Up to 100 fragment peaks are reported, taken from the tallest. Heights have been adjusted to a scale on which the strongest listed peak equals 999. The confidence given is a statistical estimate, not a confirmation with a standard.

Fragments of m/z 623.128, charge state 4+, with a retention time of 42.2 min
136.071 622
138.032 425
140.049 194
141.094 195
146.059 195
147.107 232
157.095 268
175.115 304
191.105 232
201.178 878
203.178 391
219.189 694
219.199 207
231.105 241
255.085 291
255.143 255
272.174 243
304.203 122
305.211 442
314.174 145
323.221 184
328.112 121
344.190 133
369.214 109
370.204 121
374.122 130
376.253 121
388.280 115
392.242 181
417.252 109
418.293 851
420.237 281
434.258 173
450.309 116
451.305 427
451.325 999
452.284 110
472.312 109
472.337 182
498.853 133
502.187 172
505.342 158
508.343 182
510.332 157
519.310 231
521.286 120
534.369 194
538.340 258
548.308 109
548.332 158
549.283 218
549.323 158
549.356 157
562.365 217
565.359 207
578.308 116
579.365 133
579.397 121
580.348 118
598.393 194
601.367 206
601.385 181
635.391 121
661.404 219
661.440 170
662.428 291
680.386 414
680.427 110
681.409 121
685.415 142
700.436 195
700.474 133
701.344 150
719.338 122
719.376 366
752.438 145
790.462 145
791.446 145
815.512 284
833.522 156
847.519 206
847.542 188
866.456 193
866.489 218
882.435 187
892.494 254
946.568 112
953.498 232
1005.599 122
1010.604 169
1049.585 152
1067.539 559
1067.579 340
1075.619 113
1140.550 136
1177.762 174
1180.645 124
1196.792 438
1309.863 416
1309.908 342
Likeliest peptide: [iTRAQ8plex]-LFDADSNILEALK[iTRAQ8plex]K[iTRAQ8plex]
Probability: 99%
PTMs: an iTRAQ 8-plex tag on the N-terminus, an iTRAQ 8-plex tag on K13 and an iTRAQ 8-plex tag on K14
Elemental formula: C92[13C]21H189N26[15N]3O32
Calculated monoisotopic mass: 2488.4669 Da
Matched intensity: 22%
Cleavages seen: 12 of 13
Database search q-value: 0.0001
Observed mass: 2488.483 Da
Residues whose order the peaks leave open: L12-K13
Ion assignments: tag ion at 305.21; b_1 at 418.29; y_1 at 451.33; y_3²⁺ at 498.85; y_4²⁺ at 534.37; b_2 at 565.36; y_10³⁺ at 580.35; b_3 at 680.39; b_5 at 866.46; b_6 at 953.50; b_7 at 1067.54; y_5 at 1196.79; y_6 at 1309.86

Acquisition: Sample from Arachis hypogaea. Conditions of this sample: run type: fraction series; material: shell; extract: high-pH reversed-phase peptide fraction; itraq channels: mixed treatment conditions. The protease used was trypsin. The peptides were measured on TripleTOF 5600.